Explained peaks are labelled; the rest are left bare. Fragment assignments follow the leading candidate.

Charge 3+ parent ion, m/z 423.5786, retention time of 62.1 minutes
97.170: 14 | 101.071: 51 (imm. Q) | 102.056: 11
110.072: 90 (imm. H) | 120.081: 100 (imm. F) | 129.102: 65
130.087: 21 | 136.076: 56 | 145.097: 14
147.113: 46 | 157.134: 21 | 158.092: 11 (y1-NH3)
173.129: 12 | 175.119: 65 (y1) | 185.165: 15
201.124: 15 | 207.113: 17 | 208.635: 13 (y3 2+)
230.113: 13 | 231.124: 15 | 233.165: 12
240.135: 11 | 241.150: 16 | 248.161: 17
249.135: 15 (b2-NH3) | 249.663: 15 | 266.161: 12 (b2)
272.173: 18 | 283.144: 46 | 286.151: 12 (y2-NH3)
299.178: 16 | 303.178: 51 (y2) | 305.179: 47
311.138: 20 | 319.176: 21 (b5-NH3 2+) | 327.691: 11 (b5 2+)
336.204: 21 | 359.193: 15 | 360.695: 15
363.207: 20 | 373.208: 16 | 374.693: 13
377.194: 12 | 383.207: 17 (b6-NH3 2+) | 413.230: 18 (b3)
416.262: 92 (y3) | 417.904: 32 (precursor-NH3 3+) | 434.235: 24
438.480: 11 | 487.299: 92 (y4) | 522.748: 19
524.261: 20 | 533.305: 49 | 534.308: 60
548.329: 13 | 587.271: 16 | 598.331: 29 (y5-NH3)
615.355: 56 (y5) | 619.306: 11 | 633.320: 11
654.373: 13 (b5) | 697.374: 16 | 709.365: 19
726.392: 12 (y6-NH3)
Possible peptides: {"KHFLQQALQR": "near certain"}
Modified residues: none
Theoretical neutral mass: 1267.7149 Da
Share of listed intensity explained: 46%
Backbone bonds with an ion: 7 of 9
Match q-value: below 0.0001
Measured neutral mass: 1267.714 Da

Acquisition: Sample: Drosophila melanogaster. The sample: strain: S2R+; material: cells; genotype: control knockdown (lacZ dsRNA). Proteins were digested with trypsin. The instrument was Q Exactive Plus, and the fragmentation method was HCD.